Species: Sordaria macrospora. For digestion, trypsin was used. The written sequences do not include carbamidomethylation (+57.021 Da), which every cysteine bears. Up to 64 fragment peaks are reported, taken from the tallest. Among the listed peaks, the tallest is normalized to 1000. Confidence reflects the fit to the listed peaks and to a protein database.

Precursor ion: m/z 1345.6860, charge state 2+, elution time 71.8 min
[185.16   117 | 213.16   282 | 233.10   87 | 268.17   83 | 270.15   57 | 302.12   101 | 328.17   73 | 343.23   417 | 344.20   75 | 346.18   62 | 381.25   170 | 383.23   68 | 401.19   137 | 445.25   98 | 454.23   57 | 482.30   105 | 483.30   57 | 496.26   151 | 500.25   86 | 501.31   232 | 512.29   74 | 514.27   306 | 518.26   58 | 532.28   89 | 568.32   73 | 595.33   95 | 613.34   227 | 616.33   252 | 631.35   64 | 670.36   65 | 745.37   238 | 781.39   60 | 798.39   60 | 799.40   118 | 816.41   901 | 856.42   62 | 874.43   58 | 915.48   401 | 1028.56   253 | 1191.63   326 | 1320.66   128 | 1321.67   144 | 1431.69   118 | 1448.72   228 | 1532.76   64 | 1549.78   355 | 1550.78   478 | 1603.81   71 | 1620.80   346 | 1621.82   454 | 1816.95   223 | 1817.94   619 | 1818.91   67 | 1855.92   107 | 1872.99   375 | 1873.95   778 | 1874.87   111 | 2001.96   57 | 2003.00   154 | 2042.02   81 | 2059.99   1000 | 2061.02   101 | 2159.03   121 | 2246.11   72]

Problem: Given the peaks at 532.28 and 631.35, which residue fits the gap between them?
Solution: Observed 99.07, residue mass 99.07, matched to valine (V).

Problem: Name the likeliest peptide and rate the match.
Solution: VIMTSVGEGPVATQEYLVAEDGTPVK (confidence 0.99)

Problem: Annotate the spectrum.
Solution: y3 at 343.23; y5 at 501.31; y6 at 616.33; y7 at 745.37; y8 at 816.41; y9 at 915.48; y10 at 1028.56; y11 at 1191.63; y12 at 1320.66; y13 at 1448.72; y14 at 1549.78; y15 at 1620.80; y17 at 1816.95; y18 at 1873.95; y19 at 2003.00; y20 at 2059.99; y22 at 2246.11; b2 at 213.16; b3 at 344.20; b4 at 445.25; b5 at 532.28; b6 at 631.35; b9 at 874.43; y8-H2O at 798.39; y13-NH3 at 1431.69; y14-NH3 at 1532.76; y18-H2O at 1855.92; y20-H2O at 2042.02; b5-H2O at 514.27; b6-H2O at 613.34; b7-H2O at 670.36; b8-H2O at 799.40; b9-H2O at 856.42; a2 at 185.16; int MT at 233.10; int PVA at 268.17; int IMT-H2O at 328.17; int IMT at 346.18; y12 13C at 1321.67; y14 13C at 1550.78; y15 13C at 1621.82

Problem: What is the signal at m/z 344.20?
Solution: mz=344.20; ion=b3; description=the first 3 residues (VIM), charge 1+

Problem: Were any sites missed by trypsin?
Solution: None.

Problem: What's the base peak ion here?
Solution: The ion y20 gives the peak at m/z 2059.99; it corresponds to the last 20 residues (GEGPVATQEYLVAEDGTPVK), charge 1+.